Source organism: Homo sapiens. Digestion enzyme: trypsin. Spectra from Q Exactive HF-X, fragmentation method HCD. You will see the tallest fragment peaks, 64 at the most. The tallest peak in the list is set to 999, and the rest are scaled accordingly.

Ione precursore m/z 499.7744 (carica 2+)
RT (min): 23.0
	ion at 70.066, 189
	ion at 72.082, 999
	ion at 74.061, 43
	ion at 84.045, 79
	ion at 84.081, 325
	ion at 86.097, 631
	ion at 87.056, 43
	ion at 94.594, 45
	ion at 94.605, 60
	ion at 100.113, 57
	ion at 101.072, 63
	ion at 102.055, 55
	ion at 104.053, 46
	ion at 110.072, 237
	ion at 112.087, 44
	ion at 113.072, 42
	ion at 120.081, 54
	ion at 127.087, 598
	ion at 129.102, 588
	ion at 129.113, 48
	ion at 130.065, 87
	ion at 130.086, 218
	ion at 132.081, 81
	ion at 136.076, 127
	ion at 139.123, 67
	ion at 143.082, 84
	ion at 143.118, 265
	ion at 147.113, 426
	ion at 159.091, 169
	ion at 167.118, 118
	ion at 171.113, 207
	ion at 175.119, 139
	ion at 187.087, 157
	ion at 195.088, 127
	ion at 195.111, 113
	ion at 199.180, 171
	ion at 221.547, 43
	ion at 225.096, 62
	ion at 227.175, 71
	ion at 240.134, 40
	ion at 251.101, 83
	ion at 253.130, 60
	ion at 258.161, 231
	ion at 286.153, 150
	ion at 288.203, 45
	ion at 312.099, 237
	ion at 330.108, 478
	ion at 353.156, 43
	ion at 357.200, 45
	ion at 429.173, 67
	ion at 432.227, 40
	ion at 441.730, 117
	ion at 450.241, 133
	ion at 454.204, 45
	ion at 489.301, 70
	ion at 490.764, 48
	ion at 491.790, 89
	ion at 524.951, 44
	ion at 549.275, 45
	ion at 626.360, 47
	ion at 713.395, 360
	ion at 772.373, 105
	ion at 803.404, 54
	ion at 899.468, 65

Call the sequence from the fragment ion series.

Precursor record: m/z 499.7744 | charge 2+ | neutral mass 997.534 Da.

Starting from water plus a proton (19.018), the y series reads from the C-terminus:
y1 147.113: +128.095 = K
y 489.301: +342.188 = tentatively R + W, order unknown
y 626.360: +137.059 = H
y 713.395: +87.035 = S
y 899.468: +186.073 = W
Intact peptide (MH+) less the final y ion: 99.07 = V

That gives VWSH<gap 342.188>K; these steps do not settle the rest.

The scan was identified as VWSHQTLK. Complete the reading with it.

QTL weighs 342.190, for the gap of 342.188.
Whole peptide: calculated 997.535 Da, measured 997.534.

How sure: 0.99
Peak annotations:
72.082 → imm(V)
86.097 → imm(L/I)
129.102 → y1-H2O
147.113 → y1
713.395 → y6
84.081 → imm(K-NH3)
110.072 → imm(H)
258.161 → a2
130.086 → y1-NH3
159.091 → imm(W)
286.153 → b2
450.241 → y7 2+
441.730 → y7-NH3 2+
84.045 → imm(Q-NH3)
489.301 → y4
899.468 → y7
101.072 → imm(Q)
225.096 → SH internal
490.764 → parent-H2O 2+
626.360 → y5
357.200 → y6 2+
454.204 → SHQT internal
353.156 → SHQ internal
74.061 → imm(T)